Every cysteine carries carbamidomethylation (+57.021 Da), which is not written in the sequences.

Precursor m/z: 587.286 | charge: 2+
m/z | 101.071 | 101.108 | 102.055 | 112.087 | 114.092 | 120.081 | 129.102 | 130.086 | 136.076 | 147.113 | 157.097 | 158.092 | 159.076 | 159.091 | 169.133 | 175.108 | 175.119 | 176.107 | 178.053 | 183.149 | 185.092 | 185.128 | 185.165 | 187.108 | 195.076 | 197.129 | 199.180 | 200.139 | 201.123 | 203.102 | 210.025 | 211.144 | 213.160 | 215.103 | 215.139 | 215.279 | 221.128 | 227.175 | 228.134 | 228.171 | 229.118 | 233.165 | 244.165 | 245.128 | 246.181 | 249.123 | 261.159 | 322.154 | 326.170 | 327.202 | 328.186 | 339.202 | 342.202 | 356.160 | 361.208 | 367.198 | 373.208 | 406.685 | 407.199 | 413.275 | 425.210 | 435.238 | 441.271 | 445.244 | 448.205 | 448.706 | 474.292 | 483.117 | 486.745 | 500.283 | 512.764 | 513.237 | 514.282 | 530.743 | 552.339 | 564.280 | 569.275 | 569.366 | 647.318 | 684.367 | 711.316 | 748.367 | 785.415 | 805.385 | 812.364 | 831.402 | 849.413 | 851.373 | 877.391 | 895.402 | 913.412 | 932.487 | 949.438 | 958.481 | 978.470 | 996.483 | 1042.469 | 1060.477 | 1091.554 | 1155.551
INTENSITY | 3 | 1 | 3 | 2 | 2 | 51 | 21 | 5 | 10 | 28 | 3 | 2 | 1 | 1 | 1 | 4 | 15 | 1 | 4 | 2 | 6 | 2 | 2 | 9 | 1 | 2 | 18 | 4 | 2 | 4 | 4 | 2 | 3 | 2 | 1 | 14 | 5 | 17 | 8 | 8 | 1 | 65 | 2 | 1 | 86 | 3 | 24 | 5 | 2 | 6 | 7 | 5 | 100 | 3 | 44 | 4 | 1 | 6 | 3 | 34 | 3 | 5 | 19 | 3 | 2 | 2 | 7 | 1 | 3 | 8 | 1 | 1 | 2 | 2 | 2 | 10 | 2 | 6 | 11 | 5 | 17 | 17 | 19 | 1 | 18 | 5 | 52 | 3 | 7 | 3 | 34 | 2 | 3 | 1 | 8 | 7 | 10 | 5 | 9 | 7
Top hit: LFTTM(ox)ELM(ox)R (0.99)
Modified residues: oxidation on M5 and oxidation on M8 | Theoretical neutral mass: 1172.5570 Da | Matched intensity: 38% | Taxon: Homo sapiens | Neutral mass: 1172.557 Da | Residues the ladder does not order: none
Fragment ions: immonium E 102.055, immonium R-NH3 112.087, immonium F 120.081, y1-NH3 158.092, y1 175.119, a2 233.165, b2 261.159, y2 322.154, y5(2+) 356.160, y6(2+) 406.685, y3 435.238, b4-H2O 445.244, y7-H2O(2+) 448.205, y7-H2O(2+) M+1 448.706, y4-CH4SO 500.283, y8(2+) 530.743, y4 564.280, y5-CH4SO 647.318, y5 711.316, y6-CH4SO 748.367, y6 812.364, y7-CH4SO 849.413, y7-H2O 895.402, y7 913.412, y8-CH4SO 996.483, y8-H2O 1042.469, y8 1060.477

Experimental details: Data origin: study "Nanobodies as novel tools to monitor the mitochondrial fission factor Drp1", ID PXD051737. Sample from Homo sapiens. Sample details: strain: HEK293; material: cell lysate pull-down (bound fraction); extract: nanotrap immunoprecipitation. Digestion: trypsin. The instrument in this experiment was Q Exactive HF. These are deconvoluted peaks, so an ion of higher charge, the precursor included, can appear at its 1+ m/z.